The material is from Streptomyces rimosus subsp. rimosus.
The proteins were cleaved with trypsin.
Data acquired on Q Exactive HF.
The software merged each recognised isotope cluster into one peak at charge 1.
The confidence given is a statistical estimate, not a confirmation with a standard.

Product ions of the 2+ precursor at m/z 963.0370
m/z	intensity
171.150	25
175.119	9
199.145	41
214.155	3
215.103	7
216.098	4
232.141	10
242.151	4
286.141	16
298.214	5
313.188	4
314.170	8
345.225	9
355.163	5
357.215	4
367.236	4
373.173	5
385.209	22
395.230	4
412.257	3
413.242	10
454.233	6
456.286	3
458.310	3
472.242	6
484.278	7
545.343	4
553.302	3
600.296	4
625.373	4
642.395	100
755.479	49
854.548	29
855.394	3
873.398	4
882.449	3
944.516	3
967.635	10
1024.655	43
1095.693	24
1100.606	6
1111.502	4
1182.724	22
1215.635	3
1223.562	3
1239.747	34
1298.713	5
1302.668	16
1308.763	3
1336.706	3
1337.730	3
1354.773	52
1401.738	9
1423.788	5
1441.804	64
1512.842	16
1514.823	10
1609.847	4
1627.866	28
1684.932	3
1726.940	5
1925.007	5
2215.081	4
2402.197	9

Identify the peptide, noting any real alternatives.
  VVVDASN[Deamidated]GSAGLVLPSLLGR - 99%

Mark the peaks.
  171.150 a2
  175.119 y1
  199.145 b2
  215.103 int. VD
  216.098 int. GSA
  232.141 y2
  242.151 int. AGL
  286.141 int. VDA
  298.214 b3
  314.170 int. VVD
  345.225 y3
  373.173 int. VDAS
  385.209 int. VVDA
  395.230 b4-H2O
  413.242 b4
  456.286 a5
  458.310 y4
  484.278 b5
  545.343 y5
  553.302 b6-H2O
  625.373 y6-NH3
  642.395 y6
  755.479 y7
  854.548 y8
  967.635 y9
  1024.655 y10
  1095.693 y11
  1182.724 y12
  1239.747 y13
  1354.773 y14
  1423.788 y15-H2O
  1441.804 y15
  1512.842 y16
  1609.847 y17-H2O
  1627.866 y17
  1726.940 y18